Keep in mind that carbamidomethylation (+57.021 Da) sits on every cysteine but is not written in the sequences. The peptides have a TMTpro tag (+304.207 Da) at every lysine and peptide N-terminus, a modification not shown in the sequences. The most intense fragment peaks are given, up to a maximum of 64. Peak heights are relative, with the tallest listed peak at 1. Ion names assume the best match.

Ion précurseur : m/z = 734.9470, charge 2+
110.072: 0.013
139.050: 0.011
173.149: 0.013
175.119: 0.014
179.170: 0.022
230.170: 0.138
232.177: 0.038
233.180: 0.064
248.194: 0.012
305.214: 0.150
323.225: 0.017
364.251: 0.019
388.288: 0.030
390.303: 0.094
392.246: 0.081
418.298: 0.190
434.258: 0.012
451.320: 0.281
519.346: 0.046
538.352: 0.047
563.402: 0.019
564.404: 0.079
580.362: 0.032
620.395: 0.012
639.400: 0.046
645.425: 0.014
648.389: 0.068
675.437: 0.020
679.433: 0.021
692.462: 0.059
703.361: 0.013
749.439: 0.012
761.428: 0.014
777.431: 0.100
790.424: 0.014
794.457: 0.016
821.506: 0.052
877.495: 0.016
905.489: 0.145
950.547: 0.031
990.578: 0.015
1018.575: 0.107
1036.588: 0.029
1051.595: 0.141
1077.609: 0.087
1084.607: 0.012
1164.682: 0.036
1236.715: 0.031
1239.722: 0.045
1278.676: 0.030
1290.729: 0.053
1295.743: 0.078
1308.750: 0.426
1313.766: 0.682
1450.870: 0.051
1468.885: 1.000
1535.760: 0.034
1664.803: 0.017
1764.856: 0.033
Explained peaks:
451.320: y1
564.404: y2
692.462: y3
821.506: y4
950.547: y5
1051.595: y6
418.298: b1
519.346: b2
648.389: b3
777.431: b4
905.489: b5
1018.575: b6
675.437: y3-NH3
390.303: a1
620.395: a3
749.439: a4
877.495: a5
990.578: a6
1468.885: precursor
305.214: cleaved tag
Proposed sequence: ITEEQLK [low]; or ITEEQIK [low]
I/L variants: identical fragment masses.

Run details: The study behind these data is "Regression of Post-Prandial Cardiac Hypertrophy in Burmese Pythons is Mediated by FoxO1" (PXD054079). Biological source: Python bivittatus. Conditions of this sample: material: heart ventricle tissue; mixed: pooled feeding timepoints (TMT multiplex). Enzymatic digestion was performed using trypsin. Spectra from Q Exactive HF-X. Multiply charged fragments may be listed at their singly charged m/z, since the data were charge-deconvoluted.